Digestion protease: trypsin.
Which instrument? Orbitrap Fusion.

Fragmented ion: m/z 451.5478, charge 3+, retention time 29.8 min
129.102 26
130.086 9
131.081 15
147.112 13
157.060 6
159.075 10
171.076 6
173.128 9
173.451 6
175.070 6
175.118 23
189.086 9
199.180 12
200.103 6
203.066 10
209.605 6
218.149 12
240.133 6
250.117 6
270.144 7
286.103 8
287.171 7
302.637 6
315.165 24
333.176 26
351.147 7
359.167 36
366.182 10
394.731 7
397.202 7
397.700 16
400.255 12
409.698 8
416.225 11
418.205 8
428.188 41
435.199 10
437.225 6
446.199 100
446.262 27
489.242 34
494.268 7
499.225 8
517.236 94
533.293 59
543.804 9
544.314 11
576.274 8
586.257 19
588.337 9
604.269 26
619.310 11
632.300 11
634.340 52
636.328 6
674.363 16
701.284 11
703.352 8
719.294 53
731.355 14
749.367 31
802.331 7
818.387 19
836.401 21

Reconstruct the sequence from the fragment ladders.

Precursor m/z 451.5478, charge 3+, neutral mass 1351.622 Da.

y series from the C-terminal end, starting value H2O + H+ (19.018):
y1 147.112: +128.094 = K
y2 218.149: +71.037 = A
y3 333.176: +115.027 = perhaps D
y4 446.262: +113.086 = L/I
y5 533.293: +87.031 = S
y6 634.340: +101.047 = T
y7 749.367: +115.027 = D
y8 836.401: +87.034 = S
From the final y ion to the full peptide (MH+): 516.23 = an unresolved gap

Starting from a proton (1.007), the b series reads from the N-terminus:
b? 359.167: +358.160 = an unresolved gap
b? 446.199: +87.032 = S
b? 517.236: +71.037 = A
b? 604.269: +87.033 = S
b? 719.294: +115.025 = D

What the steps support is (358.160 Da)SASDTSL(115.027 Da)AK; they leave the rest open. L stands for leucine or isoleucine, which have the same mass.

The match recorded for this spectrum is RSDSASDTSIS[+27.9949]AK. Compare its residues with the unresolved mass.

Gap 358.160 -> RSD (358.160)
Gap 115.027 -> S[+27.9949] (115.027)
Total: 1351.622 Da calculated, 1351.622 Da from the precursor.

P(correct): 0.90
Matched peaks:
y1-18: 129.10
y1-17: 130.09
int(SA-28): 131.08
y1: 147.11
int(SA): 159.08
int(TS-18): 171.08
int(SD-28): 175.07
int(TS): 189.09
int(SD): 203.07
y2: 218.15
b5-18^2: 250.12
b6^2: 302.64
y3-18: 315.17
y3: 333.18
b7-18^2: 351.15
b3: 359.17
y7-18^2: 366.18
y8-18^2: 409.70
a4: 418.21
b4-18: 428.19
b4: 446.20
y4: 446.26
a5: 489.24
b5-18: 499.23
b5: 517.24
y5: 533.29
a6: 576.27
b6-18: 586.26
b6: 604.27
y6: 634.34
b7-18: 701.28
b7: 719.29
y7-18: 731.36
y7: 749.37
b8-18: 802.33
y8-18: 818.39
y8: 836.40